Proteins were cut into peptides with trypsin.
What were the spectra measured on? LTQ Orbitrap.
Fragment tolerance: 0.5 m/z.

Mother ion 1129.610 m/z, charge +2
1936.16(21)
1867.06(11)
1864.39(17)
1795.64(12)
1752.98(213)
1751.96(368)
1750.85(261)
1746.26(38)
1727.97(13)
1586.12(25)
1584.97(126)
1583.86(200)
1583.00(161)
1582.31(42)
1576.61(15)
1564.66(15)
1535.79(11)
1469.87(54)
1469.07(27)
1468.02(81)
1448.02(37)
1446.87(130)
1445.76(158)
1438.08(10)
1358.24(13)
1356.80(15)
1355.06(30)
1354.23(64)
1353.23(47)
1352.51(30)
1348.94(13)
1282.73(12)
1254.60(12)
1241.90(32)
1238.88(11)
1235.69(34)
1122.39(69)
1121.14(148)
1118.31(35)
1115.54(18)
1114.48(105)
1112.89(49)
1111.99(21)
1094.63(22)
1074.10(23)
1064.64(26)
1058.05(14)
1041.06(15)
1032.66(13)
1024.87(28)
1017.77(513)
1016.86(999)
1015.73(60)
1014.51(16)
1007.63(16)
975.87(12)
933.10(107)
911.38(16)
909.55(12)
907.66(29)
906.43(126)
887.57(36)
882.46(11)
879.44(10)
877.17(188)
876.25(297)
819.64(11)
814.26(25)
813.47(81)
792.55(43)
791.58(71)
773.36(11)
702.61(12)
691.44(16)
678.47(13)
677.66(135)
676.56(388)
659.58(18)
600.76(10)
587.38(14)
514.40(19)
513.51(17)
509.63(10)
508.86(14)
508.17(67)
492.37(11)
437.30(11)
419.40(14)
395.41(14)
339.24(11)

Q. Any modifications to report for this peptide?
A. Nope.

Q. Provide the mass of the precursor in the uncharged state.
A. 2257.205 Da [(m/z − 1.00728) × 2].

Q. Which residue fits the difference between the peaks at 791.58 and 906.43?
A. The gap amounts to 114.85; the matching residue is aspartate (D) at residue mass 115.03.

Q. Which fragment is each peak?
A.
- 791.58: y6
- 906.43: y7
- 1235.69: y10
- 1445.76: y12
- 1750.85: y15
- 876.25: y15(2+)
- 1016.86: y18(2+)
- 813.47: b8
- 1468.02: b14
- 676.56: b7 or y5
- 1583.00: b15 or y13
- 792.55: y6 13C
- 1446.87: y12 13C
- 1469.07: b14 13C

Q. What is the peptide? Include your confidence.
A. {"LIPAIPAHPLLTDDDYPQIR": "99%"}

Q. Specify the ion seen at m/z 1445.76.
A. m/z: 1445.76 | Ion: y12 | Description: the last 12 residues (PLLTDDDYPQIR), charge 1+

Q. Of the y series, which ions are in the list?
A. y6, y7, y10, y12, y15 and y18.

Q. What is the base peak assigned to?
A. Peak at m/z 1016.86, assigned y18(2+): the last 18 residues (PAIPAHPLLTDDDYPQIR), charge 2+.